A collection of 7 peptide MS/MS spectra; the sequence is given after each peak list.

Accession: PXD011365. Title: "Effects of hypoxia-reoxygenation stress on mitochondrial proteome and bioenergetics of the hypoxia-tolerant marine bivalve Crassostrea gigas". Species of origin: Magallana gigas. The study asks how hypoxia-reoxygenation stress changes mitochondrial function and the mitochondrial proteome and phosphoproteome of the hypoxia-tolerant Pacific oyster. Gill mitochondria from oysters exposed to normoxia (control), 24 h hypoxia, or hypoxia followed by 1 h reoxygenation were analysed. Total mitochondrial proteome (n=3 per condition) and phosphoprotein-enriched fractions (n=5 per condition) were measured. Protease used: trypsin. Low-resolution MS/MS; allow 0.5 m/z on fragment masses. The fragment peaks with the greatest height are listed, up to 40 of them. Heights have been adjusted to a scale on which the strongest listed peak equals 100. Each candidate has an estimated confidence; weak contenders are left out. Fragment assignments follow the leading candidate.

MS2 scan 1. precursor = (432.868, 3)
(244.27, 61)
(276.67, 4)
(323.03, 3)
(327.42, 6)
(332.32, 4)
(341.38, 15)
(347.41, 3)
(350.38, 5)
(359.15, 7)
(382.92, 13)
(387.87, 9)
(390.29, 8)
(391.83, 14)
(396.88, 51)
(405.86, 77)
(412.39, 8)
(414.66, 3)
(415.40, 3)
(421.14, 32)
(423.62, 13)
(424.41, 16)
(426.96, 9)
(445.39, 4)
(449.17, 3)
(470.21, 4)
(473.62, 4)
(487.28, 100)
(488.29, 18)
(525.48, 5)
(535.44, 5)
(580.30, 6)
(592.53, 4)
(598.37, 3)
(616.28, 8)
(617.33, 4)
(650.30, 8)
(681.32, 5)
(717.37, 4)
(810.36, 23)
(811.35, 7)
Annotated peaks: y4 at 390.29; y5 at 487.28; y5^2+ at 244.27; y6 at 616.28; y7 at 717.37; y7^2+ at 359.15; b3 at 449.17; b4 at 580.30; b5 at 681.32; b5^2+ at 341.38; b6 at 810.36; b6^2+ at 405.86; y5-17 at 470.21; b6-18^2+ at 396.88; a3 at 421.14; precursor-18^3+ at 426.96; y5 iso1 at 488.29; y6 iso1 at 617.33; b6 iso1 at 811.35
Peptide: YREMTEPGGEK, very strong, 99%
Mods: none | Backbone bonds with an ion: 5 of 10 | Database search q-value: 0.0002 | Neutral mass: 1295.582 Da | Order taken from the database: Y1-E3, G8-K11

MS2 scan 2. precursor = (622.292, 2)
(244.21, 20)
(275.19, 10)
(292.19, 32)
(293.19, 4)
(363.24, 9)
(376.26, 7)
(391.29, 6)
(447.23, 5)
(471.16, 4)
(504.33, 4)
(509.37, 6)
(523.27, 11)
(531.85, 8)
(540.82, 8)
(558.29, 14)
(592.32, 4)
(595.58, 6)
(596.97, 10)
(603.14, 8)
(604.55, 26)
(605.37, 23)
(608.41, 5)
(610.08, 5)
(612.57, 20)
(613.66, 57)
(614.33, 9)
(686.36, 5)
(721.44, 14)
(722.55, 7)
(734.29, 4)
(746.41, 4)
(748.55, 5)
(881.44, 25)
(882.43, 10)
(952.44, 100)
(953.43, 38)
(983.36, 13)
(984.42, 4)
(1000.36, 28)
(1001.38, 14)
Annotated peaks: y2 at 244.21; y5 at 558.29; y6 at 721.44; y7 at 881.44; y8 at 952.44; y9^2+ at 540.82; b2 at 292.19; b3 at 363.24; b4 at 523.27; b5 at 686.36; b8 at 1000.36; y9-18^2+ at 531.85; b2-17 at 275.19; b8-17 at 983.36; precursor-18^2+ at 613.66; y6 iso1 at 722.55; y7 iso1 at 882.43; y8 iso1 at 953.43; b8-17 iso1 at 984.42; b8 iso1 at 1001.38
Peptide: YQAC[+57.0215]YSNIPK, very strong, 99%
Mods: carbamidomethylation on C4 | Backbone bonds with an ion: 6 of 9 | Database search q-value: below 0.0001 | Neutral mass: 1242.569 Da | Order taken from the database: S6-I8, P9-K10

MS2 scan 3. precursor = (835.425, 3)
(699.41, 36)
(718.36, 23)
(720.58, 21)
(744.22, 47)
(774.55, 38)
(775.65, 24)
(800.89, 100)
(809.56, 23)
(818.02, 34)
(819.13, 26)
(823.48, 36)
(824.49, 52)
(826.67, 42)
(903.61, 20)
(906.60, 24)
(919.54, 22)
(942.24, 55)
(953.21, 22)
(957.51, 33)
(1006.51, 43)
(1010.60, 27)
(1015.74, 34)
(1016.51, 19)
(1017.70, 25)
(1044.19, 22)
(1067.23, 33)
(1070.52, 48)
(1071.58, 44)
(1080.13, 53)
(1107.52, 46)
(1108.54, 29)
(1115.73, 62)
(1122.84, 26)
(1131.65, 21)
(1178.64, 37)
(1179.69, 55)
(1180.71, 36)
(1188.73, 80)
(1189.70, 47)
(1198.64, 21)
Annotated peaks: y8 at 919.54; y9 at 1006.51; y10 at 1107.52; y11 at 1178.64; y13^2+ at 718.36; y14^2+ at 774.55; y16^2+ at 903.61; y17^2+ at 953.21; y18^2+ at 1017.70; y19^2+ at 1067.23; y21^2+ at 1188.73; b8 at 957.51; b9 at 1070.52; b10 at 1198.64; b18^2+ at 1044.19; b21^2+ at 1179.69; b6 or b12^2+ at 699.41; y10 iso1 at 1108.54
Peptide: KDQVEVEELKQATSNMQQASLK, very strong, 99%
Mods: none | Backbone bonds with an ion: 14 of 21 | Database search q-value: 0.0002 | Neutral mass: 2503.253 Da | Order taken from the database: D2-Q3, N15-Q18, A19-L21

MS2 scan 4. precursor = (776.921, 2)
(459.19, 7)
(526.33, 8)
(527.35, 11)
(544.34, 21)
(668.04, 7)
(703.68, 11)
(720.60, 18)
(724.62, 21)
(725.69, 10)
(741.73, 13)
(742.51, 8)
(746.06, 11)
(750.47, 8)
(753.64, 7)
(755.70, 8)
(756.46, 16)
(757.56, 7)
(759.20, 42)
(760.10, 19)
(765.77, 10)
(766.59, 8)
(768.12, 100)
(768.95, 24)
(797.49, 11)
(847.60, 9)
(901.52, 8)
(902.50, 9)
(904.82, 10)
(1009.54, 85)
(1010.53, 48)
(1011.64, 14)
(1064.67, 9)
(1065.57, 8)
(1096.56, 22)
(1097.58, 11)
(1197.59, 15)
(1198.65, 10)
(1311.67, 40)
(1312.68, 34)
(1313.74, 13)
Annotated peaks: y7 at 797.49; y9 at 1009.54; y10 at 1096.56; y11 at 1197.59; y12 at 1311.67; y13^2+ at 720.60; b5 at 544.34; b7 at 756.46; b5-18 at 526.33; b5-17 at 527.35; precursor-18^2+ at 768.12; b7 iso1 at 757.56; y9 iso1 at 1010.53; y10 iso1 at 1097.58; y11 iso1 at 1198.65; y12 iso1 at 1312.68
Peptide: IKNTSPDATFIFAK, very strong, 99%
Mods: none | Backbone bonds with an ion: 6 of 13 | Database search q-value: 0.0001 | Neutral mass: 1551.827 Da | Order taken from the database: P6-D7, A8-K14

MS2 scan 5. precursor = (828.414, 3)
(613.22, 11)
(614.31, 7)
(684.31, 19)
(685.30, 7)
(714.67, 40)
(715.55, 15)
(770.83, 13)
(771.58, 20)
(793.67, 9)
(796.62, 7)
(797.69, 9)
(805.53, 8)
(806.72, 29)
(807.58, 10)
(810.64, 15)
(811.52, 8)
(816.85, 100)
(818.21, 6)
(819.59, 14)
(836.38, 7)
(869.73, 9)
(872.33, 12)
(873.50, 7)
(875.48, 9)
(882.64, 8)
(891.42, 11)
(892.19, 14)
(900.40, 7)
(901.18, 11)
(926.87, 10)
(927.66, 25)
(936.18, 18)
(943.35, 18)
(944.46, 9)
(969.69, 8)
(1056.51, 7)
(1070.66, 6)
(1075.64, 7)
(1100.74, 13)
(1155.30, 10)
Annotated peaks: y4 at 613.22; y5 at 684.31; y7 at 872.33; y8 at 943.35; y9 at 1056.51; y20^2+ at 1075.64; b9 at 875.48; b14^2+ at 714.67; b15^2+ at 770.83; b16^2+ at 806.72; b18^2+ at 900.40; b19^2+ at 936.18; b22^2+ at 1155.30; b18-18^2+ at 891.42; y5 iso1 at 685.30; y7 iso1 at 873.50; y8 iso1 at 944.46
Peptide: LYGAAATVQPLDNLIASTADYC[+57.0215]R, strong, 90%
Mods: carbamidomethylation on C22 | Backbone bonds with an ion: 8 of 22 | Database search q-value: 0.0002 | Neutral mass: 2482.220 Da | Order taken from the database: L1-G3, A4-Q9, P10-L14, S17-T18, D20-C22

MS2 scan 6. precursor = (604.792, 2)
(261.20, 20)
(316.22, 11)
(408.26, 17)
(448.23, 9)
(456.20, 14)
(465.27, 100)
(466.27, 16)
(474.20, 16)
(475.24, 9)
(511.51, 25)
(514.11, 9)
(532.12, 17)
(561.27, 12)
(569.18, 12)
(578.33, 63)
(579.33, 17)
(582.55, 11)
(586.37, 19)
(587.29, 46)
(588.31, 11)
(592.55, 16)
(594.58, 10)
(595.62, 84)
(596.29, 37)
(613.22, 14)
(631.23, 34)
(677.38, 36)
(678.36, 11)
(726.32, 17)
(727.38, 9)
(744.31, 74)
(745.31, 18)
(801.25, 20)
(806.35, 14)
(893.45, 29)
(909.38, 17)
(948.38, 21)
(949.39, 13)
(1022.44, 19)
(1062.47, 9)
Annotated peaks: y2 at 261.20; y3 at 408.26; y4 at 465.27; y5 at 578.33; y6 at 677.38; y7 at 806.35; y8 at 893.45; y9 at 1022.44; b3 at 316.22; b5 at 532.12; b6 at 631.23; b7 at 744.31; b8 at 801.25; b9 at 948.38; b10 at 1062.47; y4-17 at 448.23; y5-17 at 561.27; b5-18 at 514.11; b6-18 at 613.22; b7-18 at 726.32; precursor-18^2+ at 595.62; y4 iso1 at 466.27; y5 iso1 at 579.33; y6 iso1 at 678.36; b7-18 iso1 at 727.38; b7 iso1 at 745.31; b9 iso1 at 949.39
Peptide: GEESEVIGFNK, very strong, 99%
Mods: none | Backbone bonds with an ion: 9 of 10 | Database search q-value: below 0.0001 | Neutral mass: 1207.569 Da | Order taken from the database: G1-E2

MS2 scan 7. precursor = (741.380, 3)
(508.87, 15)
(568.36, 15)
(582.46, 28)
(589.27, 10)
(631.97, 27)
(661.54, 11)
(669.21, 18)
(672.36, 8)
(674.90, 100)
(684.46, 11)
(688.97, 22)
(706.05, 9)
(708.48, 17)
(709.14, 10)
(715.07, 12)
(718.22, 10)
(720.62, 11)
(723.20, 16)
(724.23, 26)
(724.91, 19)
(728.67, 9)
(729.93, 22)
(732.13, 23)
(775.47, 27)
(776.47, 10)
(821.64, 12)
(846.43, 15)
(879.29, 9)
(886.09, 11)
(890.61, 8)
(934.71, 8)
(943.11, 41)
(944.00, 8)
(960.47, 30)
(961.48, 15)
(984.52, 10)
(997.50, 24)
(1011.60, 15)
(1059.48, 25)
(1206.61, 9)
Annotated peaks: y5 at 589.27; y6 at 718.22; y7 at 775.47; y8 at 846.43; y9 at 960.47; y10 at 1059.48; y11 at 1206.61; y12^2+ at 672.36; y15^2+ at 821.64; y16^2+ at 886.09; y17^2+ at 943.11; y18^2+ at 1011.60; y18^3+ at 674.90; y19^3+ at 708.48; b8 at 879.29; b9^2+ at 508.87; b10^2+ at 582.46; b11^2+ at 631.97; b12^2+ at 688.97; b13^2+ at 724.23; y7 iso1 at 776.47; y9 iso1 at 961.48
Peptide: VTHNEAVQHFVNAGETVTLR, very strong, 99%
Mods: none | Backbone bonds with an ion: 13 of 19 | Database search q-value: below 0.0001 | Neutral mass: 2221.118 Da | Order taken from the database: A6-Q8, T16-R20